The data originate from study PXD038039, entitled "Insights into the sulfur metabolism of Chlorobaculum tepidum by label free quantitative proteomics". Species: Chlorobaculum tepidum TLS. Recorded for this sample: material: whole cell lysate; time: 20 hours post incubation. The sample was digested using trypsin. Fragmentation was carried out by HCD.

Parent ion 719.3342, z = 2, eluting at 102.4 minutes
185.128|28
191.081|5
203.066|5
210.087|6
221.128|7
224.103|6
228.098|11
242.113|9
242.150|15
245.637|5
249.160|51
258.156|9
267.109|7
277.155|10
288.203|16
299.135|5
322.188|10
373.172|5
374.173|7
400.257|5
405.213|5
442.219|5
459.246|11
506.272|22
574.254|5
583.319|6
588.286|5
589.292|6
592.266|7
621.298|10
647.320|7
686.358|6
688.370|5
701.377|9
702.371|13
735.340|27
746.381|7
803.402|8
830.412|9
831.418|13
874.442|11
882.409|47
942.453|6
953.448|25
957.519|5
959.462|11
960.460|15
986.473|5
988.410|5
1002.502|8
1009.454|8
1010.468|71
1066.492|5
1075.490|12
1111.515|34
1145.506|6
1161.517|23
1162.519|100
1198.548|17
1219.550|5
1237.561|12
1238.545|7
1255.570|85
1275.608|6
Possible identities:
- YLSDEELEHFR [95%]
Mods: none
Formula: C64H92N16O22
Explained intensity: 15%
Bond coverage: 7 of 10
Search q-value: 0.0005
Species: Chlorobaculum tepidum
Measured neutral mass: 1436.654 Da
Termini: one end was not made by the enzyme
Residues whose order the peaks leave open: Y1-L2, S3-D4, F10-R11
Peaks accounted for:
322.188,y(2)+
459.246,y(3)+
588.286,y(4)+
701.377,y(5)+
830.412,y(6)+
959.462,y(7)+
1161.517,y(9)+
277.155,b(2)+
442.219,y(3)-NH3+
249.160,a(2)+